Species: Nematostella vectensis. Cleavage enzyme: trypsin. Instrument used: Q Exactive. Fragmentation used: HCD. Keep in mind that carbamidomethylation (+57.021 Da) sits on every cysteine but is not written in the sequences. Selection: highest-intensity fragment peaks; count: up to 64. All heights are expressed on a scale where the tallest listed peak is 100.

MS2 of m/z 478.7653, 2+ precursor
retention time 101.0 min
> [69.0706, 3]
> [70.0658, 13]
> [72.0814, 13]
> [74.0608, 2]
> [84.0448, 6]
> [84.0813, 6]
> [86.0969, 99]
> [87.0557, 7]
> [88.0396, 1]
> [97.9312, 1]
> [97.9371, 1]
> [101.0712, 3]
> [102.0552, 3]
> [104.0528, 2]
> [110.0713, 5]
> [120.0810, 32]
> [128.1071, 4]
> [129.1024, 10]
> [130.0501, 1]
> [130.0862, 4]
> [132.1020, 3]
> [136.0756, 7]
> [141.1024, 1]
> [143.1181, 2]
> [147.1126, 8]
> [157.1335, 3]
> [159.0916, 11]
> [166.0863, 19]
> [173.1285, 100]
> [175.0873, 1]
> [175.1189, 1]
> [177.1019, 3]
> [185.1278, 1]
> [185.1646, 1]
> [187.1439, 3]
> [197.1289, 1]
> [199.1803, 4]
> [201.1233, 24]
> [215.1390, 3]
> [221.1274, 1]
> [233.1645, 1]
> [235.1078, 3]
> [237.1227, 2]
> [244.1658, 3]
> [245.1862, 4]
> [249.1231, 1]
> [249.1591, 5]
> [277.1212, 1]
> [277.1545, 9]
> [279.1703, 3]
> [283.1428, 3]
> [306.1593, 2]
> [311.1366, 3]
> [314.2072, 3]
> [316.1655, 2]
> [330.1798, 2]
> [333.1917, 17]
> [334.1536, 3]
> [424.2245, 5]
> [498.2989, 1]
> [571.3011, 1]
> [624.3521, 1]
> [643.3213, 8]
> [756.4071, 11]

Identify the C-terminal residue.
Lysine, symbol K.

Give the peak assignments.
| m/z | ion |
|---|---|
| 147.11 | y1 |
| 333.19 | y2 |
| 643.32 | y4 |
| 756.41 | y5 |
| 201.12 | b2 |
| 314.21 | b3 |
| 129.10 | y1-H2O |
| 130.09 | y1-NH3 |
| 316.17 | y2-NH3 |
| 173.13 | a2 |
| 249.16 | internal IY-CO |
| 277.15 | internal IY |
| 283.14 | internal YF-CO |
| 306.16 | internal FW-CO |
| 311.14 | internal YF |
| 334.15 | internal FW |
| 424.22 | internal IYF |
| 84.08 | immonium K-NH3 |
| 86.10 | immonium L/I |
| 120.08 | immonium F |
| 136.08 | immonium Y |
| 159.09 | immonium W |

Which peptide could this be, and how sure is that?
SIIYFWK
Reliability: probable